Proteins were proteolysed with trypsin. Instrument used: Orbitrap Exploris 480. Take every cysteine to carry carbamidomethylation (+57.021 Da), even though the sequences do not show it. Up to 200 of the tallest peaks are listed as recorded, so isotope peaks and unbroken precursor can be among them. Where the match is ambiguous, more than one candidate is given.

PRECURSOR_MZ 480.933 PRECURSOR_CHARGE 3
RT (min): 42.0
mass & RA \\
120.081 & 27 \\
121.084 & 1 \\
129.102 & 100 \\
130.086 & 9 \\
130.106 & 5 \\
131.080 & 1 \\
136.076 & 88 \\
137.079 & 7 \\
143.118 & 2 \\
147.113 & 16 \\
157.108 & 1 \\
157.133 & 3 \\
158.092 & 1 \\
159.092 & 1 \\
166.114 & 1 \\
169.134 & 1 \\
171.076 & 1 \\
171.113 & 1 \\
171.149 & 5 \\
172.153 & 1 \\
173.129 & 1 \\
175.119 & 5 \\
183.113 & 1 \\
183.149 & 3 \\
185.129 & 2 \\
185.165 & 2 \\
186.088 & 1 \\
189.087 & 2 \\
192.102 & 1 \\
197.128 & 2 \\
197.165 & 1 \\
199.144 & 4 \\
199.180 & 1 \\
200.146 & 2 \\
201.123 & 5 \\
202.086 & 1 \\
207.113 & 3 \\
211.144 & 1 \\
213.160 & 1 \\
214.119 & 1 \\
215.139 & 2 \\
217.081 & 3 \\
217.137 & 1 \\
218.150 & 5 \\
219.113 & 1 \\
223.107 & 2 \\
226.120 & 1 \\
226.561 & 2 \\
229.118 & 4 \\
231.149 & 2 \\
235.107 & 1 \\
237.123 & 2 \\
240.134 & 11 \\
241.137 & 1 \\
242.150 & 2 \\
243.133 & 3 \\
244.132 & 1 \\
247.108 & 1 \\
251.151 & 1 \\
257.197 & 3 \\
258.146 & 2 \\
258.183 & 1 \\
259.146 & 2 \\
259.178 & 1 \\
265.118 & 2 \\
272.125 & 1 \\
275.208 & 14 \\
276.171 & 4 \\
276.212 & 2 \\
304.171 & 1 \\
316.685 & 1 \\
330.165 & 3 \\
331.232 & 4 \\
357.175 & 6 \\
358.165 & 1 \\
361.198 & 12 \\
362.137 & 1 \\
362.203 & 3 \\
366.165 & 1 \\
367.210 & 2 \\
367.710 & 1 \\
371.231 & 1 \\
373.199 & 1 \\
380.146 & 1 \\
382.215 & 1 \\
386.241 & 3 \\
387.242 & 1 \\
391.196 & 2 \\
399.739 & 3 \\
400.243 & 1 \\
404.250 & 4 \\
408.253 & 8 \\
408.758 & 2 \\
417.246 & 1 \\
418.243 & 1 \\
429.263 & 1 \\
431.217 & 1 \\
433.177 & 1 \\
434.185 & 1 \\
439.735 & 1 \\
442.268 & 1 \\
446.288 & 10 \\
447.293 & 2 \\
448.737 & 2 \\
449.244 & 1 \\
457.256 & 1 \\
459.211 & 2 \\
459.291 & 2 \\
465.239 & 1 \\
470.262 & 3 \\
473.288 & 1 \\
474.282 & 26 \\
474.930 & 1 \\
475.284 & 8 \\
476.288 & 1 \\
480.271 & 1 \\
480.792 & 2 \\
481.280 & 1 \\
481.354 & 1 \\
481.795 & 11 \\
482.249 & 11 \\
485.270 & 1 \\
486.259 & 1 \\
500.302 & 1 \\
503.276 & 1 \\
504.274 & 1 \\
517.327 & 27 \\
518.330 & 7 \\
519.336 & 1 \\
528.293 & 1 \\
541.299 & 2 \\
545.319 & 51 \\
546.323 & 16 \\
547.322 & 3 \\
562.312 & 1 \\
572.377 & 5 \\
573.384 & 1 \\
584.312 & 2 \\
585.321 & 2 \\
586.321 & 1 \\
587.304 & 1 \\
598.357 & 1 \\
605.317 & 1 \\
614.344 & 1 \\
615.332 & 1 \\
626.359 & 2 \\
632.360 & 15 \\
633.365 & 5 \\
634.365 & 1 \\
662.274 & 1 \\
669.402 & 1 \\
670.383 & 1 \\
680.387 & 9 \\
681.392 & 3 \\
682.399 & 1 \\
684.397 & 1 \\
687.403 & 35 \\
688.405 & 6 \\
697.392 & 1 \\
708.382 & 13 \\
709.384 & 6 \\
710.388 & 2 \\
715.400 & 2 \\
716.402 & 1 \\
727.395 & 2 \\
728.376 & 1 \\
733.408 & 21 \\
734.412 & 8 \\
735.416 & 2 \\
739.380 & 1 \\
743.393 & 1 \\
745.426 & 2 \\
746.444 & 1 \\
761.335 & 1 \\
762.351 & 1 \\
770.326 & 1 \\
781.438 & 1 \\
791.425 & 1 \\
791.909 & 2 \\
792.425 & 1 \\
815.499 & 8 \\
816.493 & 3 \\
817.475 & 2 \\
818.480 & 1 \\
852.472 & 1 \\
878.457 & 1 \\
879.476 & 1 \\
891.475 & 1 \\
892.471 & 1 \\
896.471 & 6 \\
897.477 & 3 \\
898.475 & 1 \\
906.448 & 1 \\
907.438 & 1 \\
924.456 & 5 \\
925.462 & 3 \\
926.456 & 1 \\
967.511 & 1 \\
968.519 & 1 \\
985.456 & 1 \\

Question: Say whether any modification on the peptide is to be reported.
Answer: Nope.

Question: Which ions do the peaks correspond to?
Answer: y1+ 147.113 | y2+ 275.208 | y3+ 404.250 | y5+ 632.360 | y5++ 316.685 | y6+ 733.408 | y6++ 367.210 | y7+ 896.471 | y7++ 448.737 | y8+ 967.511 | b3+ 361.198 | b4+ 474.282 | b5+ 545.319 | b6+ 708.382 | b8+ 924.456 | y1-H2O+ 129.102 | y1-NH3+ 130.086 | y2-H2O+ 257.197 | y2-NH3+ 258.183 | y3-H2O+ 386.241 | y5-NH3+ 615.332 | y6-H2O+ 715.400 | y7-H2O+ 878.457 | y7-H2O++ 439.735 | b4-NH3+ 457.256 | b5-NH3+ 528.293 | b7-H2O+ 791.425 | b8-H2O+ 906.448 | b8-NH3+ 907.438 | a4+ 446.288 | a5+ 517.327 | a6+ 680.387 | prec-H2O+++ 474.930 | internal GL-CO 143.118 | internal LA-CO 157.133 | internal GL 171.113 | internal LA 185.129 | internal TD-CO 189.087 | internal DL-CO 201.123 | internal AY-CO 207.113 | internal LE-CO 215.139 | internal TD 217.081 | internal DL 229.118 | internal AY 235.107 | internal YT-CO 237.123 | internal EK-H2O 240.134 | internal GLA 242.150 | internal LE 243.133 | internal YT-H2O 247.108 | internal EK 258.146 | internal YT 265.118 | internal TDL 330.165 | internal YTD-H2O 362.137 | internal LEK 371.231 | internal YTD 380.146 | internal TDLE 459.211 | internal DLEK 486.259 | F immonium 120.081 | Y immonium 136.076 | F immonium iso1 121.084 | y1-H2O+ iso1 130.106 | Y immonium iso1 137.079 | internal EK-H2O iso1 241.137 | y2+ iso1 276.212 | b3+ iso1 362.203 | y6++ iso1 367.710 | y3-H2O+ iso1 387.242 | a4+ iso1 447.293 | b4+ iso1 475.284 | b4+ iso2 476.288 | a5+ iso1 518.330 | a5+ iso2 519.336 | b5+ iso1 546.323 | b5+ iso2 547.322 | y5+ iso1 633.365 | y5+ iso2 634.365 | a6+ iso1 681.392 | a6+ iso2 682.399 | b6+ iso1 709.384 | b6+ iso2 710.388 | y6-H2O+ iso1 716.402 | y6+ iso1 734.412 | y6+ iso2 735.416 | y7+ iso1 897.477 | y7+ iso2 898.475 | b8+ iso1 925.462 | y8+ iso1 968.519

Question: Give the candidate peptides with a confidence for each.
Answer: RFGLAYTDLEKK
Chance of being right: 0.99

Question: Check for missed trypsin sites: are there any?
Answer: The enzyme failed to cut after R1 and K11, giving a count of 2.

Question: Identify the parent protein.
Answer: Beta-glucosidase/6-phospho-beta-glucosidase/beta-galactosidase (Ferpe_1843, H9UEF1), residues 420 to 431.

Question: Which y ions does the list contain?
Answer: y1, y2, y3, y5, y6, y7 and y8.